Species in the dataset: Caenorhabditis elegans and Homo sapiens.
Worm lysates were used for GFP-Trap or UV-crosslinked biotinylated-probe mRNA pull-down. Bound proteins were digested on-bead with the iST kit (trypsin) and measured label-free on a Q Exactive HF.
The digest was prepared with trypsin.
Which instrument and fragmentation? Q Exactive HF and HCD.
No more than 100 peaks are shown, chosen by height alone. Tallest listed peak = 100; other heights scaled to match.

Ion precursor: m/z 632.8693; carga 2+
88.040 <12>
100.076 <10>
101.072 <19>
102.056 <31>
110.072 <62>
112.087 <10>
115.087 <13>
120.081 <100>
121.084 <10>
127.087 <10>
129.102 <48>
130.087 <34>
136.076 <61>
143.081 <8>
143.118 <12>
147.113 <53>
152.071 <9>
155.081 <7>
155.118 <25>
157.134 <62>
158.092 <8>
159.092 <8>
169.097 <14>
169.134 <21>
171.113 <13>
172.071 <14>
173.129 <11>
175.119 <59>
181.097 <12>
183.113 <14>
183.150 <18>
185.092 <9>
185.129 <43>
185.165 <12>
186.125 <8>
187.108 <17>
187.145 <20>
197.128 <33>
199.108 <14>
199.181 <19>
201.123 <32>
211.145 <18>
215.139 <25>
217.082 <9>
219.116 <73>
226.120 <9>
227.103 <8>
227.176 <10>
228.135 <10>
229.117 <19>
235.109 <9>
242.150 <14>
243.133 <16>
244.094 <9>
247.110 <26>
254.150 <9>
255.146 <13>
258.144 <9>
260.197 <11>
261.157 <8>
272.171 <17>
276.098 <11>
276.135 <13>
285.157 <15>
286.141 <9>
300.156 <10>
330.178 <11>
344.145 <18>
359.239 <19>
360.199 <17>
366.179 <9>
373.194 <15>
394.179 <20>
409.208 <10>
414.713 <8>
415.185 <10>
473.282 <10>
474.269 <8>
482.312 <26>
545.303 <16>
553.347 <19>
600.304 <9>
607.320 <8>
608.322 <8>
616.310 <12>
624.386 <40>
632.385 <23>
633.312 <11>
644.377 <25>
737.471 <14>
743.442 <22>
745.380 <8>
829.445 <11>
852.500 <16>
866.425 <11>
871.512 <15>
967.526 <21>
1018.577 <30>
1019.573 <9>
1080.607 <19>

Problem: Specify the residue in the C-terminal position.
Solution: Arginine (R).

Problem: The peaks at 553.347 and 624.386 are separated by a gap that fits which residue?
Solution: Difference 71.039, in line with alanine (A) (residue mass 71.037).

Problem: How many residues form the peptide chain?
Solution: Peptide length = 12 residues.

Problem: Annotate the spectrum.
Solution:
| m/z | ion |
|---|---|
| 175.12 | y1 |
| 272.17 | y2 |
| 482.31 | y4 |
| 553.35 | y5 |
| 624.39 | y6 |
| 737.47 | y7 |
| 852.50 | y8 |
| 967.53 | y9 |
| 1080.61 | y10 |
| 185.13 | b2 |
| 158.09 | y1-NH3 |
| 255.15 | y2-NH3 |
| 157.13 | a2 |
| 88.04 | immonium D |
| 112.09 | immonium R-NH3 |

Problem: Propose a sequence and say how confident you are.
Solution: AILDDIAAPIPR
Estimated confidence: very strong